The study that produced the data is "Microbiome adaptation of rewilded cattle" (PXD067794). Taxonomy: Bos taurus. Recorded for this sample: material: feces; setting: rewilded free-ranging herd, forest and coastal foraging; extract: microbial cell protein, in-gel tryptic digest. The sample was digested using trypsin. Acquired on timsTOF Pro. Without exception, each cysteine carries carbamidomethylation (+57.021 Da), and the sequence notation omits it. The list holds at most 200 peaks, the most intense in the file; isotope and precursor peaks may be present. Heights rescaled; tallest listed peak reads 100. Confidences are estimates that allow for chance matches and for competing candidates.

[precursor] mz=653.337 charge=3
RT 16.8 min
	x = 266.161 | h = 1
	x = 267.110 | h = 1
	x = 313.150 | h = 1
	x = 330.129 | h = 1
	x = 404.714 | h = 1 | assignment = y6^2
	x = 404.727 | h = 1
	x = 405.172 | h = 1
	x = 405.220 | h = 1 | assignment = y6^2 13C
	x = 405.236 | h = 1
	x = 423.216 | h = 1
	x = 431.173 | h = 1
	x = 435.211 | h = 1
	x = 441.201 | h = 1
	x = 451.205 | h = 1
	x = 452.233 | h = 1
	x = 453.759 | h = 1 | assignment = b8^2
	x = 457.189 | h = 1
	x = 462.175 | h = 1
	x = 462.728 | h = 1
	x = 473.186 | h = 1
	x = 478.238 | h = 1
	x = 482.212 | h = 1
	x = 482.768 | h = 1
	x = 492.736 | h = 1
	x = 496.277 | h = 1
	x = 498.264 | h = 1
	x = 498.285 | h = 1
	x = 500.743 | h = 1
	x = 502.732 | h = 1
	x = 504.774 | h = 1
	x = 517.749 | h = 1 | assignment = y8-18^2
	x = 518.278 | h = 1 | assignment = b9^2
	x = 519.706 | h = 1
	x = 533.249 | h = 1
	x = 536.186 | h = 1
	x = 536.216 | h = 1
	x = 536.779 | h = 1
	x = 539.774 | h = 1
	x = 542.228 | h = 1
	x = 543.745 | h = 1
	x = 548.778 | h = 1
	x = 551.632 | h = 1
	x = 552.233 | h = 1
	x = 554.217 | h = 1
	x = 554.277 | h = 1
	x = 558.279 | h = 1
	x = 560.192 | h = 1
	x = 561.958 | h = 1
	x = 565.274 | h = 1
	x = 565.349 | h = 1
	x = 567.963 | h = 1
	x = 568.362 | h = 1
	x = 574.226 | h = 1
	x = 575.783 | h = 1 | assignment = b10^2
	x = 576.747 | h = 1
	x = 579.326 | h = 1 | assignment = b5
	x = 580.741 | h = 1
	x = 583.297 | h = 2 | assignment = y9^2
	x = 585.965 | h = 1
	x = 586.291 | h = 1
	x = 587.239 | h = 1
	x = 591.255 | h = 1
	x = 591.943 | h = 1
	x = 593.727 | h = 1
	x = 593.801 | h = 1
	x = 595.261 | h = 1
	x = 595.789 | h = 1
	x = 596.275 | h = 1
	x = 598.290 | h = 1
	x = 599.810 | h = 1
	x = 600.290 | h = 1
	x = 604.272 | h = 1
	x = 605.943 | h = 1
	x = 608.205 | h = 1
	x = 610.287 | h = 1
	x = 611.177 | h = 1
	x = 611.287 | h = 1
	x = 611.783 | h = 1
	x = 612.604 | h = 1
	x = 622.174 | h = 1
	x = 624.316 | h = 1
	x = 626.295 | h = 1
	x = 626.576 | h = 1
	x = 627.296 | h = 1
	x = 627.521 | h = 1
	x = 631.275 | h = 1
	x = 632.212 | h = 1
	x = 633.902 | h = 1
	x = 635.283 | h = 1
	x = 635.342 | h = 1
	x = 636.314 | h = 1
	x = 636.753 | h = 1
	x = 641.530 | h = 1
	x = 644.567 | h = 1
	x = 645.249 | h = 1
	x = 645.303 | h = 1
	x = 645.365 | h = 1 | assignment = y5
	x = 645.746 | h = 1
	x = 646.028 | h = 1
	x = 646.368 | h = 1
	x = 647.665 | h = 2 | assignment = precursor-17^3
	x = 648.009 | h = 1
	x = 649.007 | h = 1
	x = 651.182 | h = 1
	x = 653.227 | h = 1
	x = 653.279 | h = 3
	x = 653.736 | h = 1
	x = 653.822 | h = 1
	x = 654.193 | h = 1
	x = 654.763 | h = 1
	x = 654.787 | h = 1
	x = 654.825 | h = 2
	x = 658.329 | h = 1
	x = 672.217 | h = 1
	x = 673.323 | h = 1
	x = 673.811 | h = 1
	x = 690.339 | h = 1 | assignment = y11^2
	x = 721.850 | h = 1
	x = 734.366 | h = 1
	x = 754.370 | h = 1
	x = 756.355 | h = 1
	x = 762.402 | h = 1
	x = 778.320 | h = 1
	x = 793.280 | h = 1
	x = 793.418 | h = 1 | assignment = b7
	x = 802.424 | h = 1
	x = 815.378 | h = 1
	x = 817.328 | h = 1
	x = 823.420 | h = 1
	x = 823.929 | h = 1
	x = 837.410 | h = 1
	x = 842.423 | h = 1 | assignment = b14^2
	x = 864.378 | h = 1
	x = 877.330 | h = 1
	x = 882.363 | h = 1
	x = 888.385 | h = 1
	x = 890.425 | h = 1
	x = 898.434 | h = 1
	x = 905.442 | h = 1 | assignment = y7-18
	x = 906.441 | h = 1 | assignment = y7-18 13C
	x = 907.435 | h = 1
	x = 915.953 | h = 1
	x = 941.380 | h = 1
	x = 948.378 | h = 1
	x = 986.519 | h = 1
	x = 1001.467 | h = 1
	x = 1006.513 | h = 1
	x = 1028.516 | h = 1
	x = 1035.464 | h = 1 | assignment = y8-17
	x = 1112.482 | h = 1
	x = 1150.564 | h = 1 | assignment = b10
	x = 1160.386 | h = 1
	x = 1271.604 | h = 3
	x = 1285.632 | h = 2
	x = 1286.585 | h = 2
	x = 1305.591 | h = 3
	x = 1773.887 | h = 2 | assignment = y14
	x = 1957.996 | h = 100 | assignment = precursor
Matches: {"ALEHKVDLEDYKNQQK": "uncertain"}